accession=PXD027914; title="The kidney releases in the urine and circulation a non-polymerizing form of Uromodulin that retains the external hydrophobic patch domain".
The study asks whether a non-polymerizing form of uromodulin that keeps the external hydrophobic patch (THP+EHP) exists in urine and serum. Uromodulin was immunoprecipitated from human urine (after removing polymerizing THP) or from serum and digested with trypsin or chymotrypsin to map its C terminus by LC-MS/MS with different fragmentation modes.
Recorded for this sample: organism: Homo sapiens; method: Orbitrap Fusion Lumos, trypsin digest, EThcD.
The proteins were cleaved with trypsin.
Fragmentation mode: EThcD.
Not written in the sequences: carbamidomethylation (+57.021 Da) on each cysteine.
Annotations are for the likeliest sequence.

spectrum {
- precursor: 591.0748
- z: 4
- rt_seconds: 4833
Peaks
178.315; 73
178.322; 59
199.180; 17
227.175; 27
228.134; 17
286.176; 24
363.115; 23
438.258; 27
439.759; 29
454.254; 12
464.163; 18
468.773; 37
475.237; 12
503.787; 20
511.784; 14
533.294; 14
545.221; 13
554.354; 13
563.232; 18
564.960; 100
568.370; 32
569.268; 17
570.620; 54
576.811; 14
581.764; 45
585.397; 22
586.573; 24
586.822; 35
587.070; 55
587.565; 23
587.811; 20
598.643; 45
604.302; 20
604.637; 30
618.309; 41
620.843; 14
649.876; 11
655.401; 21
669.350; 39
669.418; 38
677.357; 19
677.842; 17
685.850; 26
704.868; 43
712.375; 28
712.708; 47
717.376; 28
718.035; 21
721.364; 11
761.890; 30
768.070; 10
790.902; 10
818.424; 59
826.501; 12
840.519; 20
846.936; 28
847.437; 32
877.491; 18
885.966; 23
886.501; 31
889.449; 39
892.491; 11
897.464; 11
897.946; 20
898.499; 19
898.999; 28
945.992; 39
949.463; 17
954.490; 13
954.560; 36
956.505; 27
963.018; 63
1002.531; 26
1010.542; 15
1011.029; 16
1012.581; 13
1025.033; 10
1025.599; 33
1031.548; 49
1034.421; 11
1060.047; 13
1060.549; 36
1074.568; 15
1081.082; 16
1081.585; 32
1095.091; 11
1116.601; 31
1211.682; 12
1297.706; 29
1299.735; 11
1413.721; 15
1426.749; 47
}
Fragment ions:
199.180 a2
227.175 b2
438.258 z4
468.773 z8^2
533.294 z9^2
564.960 y16^3
568.370 b5
576.811 z10^2
585.397 c5
586.573 precursor-18^4
586.822 precursor-17^4
587.070 precursor-17^4+i
598.643 y17^3
669.350 z12^2
669.418 b6
677.357 y12^2
704.868 z13^2
712.375 y20^3
712.708 y20^3+i
761.890 z14^2
840.519 c8
846.936 y16^2
847.437 y16^2+i
889.449 z17^2
897.464 y17^2
898.499 c17^2
898.999 c17^2+i
945.992 z18^2
954.560 c9
963.018 c18^2
1002.531 z19^2
1010.542 y19^2
1025.599 c10
1031.548 c19^2
1060.047 z20^2
1081.082 c20^2
1081.585 c20^2+i
1116.601 c21^2
1297.706 c13
1426.749 c14
Best match: LIDLLTPGNANASEQLKEHVAK
Confidence: 99%
Modified residues: none
Theoretical neutral mass: 2360.2700 Da
Intensity explained: 53%
Cleavages seen: 16 of 21
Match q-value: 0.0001
Precursor neutral mass: 2360.270 Da